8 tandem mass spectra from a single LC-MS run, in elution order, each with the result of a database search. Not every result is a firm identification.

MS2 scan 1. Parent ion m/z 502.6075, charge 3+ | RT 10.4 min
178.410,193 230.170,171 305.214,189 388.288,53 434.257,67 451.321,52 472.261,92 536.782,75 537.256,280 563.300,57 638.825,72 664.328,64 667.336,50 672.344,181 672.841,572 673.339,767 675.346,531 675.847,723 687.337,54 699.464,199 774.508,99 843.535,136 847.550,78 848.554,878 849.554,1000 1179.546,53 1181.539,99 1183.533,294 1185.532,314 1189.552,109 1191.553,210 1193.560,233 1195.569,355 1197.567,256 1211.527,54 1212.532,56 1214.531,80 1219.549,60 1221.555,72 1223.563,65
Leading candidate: no reliable match
Measured neutral mass: 1504.801 Da

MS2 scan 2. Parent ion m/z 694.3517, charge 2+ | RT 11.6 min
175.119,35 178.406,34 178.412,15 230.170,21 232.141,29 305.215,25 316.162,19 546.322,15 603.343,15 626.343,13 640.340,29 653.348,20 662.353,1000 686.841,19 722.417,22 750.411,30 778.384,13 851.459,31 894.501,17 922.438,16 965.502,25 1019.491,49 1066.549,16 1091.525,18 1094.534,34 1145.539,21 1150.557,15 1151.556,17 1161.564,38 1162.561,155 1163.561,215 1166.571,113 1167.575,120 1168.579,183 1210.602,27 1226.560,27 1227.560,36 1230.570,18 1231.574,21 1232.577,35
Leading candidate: (+304.21)-PGSGFTNTM(+15.99)R
Reliability: good
Calculated mass: 1386.6886 Da
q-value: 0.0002
Taxon: Homo sapiens
Measured neutral mass: 1386.689 Da
Annotated peaks: 175.12 [y1], 305.22 [cleaved tag], 546.32 [b3], 603.34 [b4], 662.35 [prec-64^2], 722.42 [a5], 750.41 [b5], 778.38 [y7-64], 851.46 [b6], 922.44 [y9-64], 965.50 [b7], 1066.55 [b8]

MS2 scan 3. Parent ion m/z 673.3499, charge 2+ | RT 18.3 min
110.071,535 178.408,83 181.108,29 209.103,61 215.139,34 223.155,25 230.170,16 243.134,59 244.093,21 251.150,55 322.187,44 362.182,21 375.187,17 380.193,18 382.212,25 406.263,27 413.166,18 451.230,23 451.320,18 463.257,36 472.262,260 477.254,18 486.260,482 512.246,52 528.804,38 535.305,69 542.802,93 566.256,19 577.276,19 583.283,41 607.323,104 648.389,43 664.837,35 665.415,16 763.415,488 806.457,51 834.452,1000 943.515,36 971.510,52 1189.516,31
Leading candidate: (+304.21)-TELDAHLEN
Reliability: firm
Calculated mass: 1344.6846 Da
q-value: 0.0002
Taxon: Homo sapiens
Measured neutral mass: 1344.685 Da
Annotated peaks: 110.07 [H immonium], 181.11 [internal AH-28], 209.10 [internal AH], 215.14 [internal EL-28], 223.16 [internal HL-28], 243.13 [internal EL], 244.09 [y2-18], 251.15 [internal HL], 322.19 [internal AHL], 362.18 [internal HLE-18], 375.19 [y3], 380.19 [internal HLE], 406.26 [b1], 451.23 [internal AHLE], 477.25 [b6-18^2], 486.26 [b6^2], 512.25 [y4], 535.31 [b2], 542.80 [b7^2], 566.26 [y5-17], 583.28 [y5], 607.32 [b8^2], 648.39 [b3], 664.84 [prec-17^2], 763.42 [b4], 806.46 [a5], 834.45 [b5], 943.52 [a6], 971.51 [b6]

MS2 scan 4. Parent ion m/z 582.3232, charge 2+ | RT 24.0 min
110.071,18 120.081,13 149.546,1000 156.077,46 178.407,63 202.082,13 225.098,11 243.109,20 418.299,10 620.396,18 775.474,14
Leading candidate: (+304.21)-LTTPGFSH
Reliability: good
Calculated mass: 1162.6307 Da
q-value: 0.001
Taxon: Homo sapiens
Measured neutral mass: 1162.632 Da
Annotated peaks: 110.07 [H immonium], 120.08 [F immonium], 156.08 [y1], 225.10 [y2-18], 243.11 [y2], 418.30 [b1], 620.40 [b3]

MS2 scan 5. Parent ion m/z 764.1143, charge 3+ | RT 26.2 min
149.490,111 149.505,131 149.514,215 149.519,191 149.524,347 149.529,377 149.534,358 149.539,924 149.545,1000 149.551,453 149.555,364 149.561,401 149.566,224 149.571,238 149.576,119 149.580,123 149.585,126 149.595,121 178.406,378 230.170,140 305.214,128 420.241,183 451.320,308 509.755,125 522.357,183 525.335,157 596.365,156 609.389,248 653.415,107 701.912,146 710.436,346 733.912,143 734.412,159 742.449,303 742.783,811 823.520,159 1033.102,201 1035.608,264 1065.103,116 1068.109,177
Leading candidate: (+304.21)-DK(+304.21)PIEM(+15.99)QLTSAK(+304.21) isolated at M+1
Reliability: firm
Calculated mass: 2288.3232 Da
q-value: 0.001
Taxon: Homo sapiens
Measured neutral mass: 2289.321 Da (M+1 peak)
Annotated peaks: 305.21 [cleaved tag], 420.24 [b1], 451.32 [y1], 522.36 [y2], 596.37 [b5^2], 609.39 [y3], 710.44 [y4], 733.91 [b7^2], 734.41 [b7^2 iso1], 742.45 [prec-64^3], 742.78 [prec-64^3 iso1], 823.52 [y5]

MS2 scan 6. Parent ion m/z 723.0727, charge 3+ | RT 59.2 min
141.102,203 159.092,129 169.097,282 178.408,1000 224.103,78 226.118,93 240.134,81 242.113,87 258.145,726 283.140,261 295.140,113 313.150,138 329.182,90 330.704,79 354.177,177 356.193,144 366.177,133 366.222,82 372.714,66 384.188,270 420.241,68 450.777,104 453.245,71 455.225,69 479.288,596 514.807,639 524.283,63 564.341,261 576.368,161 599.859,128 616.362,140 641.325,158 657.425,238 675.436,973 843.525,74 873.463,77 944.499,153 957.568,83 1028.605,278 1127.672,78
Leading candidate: (+304.21)-LASVPAGGAVAVSAAPGSAAPAA
Reliability: good
Calculated mass: 2166.1969 Da
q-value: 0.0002
Taxon: Homo sapiens
Measured neutral mass: 2166.196 Da
Annotated peaks: 224.10 [internal PGS-18], 226.12 [internal PAG], 240.13 [y3-18], 242.11 [internal PGS], 258.15 [y3], 283.14 [internal PAGG], 313.15 [internal APGS], 329.18 [y4], 354.18 [internal PAGGA], 384.19 [internal PGSAA], 453.25 [internal PAGGAV], 576.37 [b3], 641.33 [y8], 657.43 [b4-18], 675.44 [b4], 843.53 [b6], 957.57 [b8], 1028.61 [b9], 1127.67 [b10]

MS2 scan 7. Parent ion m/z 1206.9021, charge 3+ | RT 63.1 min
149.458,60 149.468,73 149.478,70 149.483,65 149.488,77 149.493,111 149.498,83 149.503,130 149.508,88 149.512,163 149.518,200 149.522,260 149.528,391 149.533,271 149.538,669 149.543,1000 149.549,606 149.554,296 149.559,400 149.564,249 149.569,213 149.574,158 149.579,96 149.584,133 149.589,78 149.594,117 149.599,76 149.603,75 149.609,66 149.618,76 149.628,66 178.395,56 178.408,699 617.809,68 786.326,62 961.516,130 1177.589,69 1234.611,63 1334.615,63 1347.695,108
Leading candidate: (+304.21)-VAEDLESEGLM(+15.99)AEEVQAVQQQEVYGM(+31.99)MPR
Reliability: speculative
Next best: (+304.21)-VAEDLESEGLM(+15.99)AEEVQAVQQQEVYGMM(+31.99)PR (speculative)
Localization is not certain.
Measured neutral mass: 3617.684 Da
Annotated peaks for the leading candidate: 786.33 [y6], 961.52 [b6], 1177.59 [b8], 1234.61 [b9], 1347.70 [b10]

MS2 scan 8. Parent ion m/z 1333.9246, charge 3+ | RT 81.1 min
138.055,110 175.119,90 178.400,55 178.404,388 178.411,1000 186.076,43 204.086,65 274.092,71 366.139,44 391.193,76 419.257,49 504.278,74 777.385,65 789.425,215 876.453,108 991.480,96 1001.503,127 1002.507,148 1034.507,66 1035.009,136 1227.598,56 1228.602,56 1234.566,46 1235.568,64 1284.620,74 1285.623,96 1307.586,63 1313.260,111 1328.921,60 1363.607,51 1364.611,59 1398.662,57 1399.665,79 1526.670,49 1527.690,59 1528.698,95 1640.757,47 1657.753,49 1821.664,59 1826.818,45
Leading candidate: (+304.21)-NGD(-18.01)GFVDQDEYIADM(+15.99)FSHEENGPEPDWVLSER
Reliability: good
Calculated mass: 3998.7502 Da
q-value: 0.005
Taxon: Homo sapiens
Measured neutral mass: 3998.752 Da
Annotated peaks: 175.12 [y1], 391.19 [y3], 419.26 [b1], 504.28 [y4], 777.39 [b5], 789.43 [y6], 876.45 [b6], 991.48 [b7], 1001.50 [y8], 1002.51 [y8 iso1], 1227.60 [y10], 1228.60 [y10 iso1], 1234.57 [b9], 1235.57 [b9 iso1], 1284.62 [y11], 1285.62 [y11 iso1], 1363.61 [b10], 1364.61 [b10 iso1], 1398.66 [y12], 1399.67 [y12 iso1], 1526.67 [b11]

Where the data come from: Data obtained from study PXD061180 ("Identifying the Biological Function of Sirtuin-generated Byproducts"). Taxonomy: Homo sapiens. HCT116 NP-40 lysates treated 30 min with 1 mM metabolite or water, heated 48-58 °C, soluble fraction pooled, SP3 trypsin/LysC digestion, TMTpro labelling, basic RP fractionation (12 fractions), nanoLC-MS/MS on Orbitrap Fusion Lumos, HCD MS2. Sample details: strain: HCT116; material: cell lysate; extract: soluble fraction after 48-58 °C heat gradient; multiplexed treatments: water control, O-acetyl-ADP-ribose, ADP-ribose, nicotinamide, NAD, AMP (1 mM each). Protein digestion was performed with trypsin. The instrument was Orbitrap Fusion Lumos, and the fragmentation method was HCD.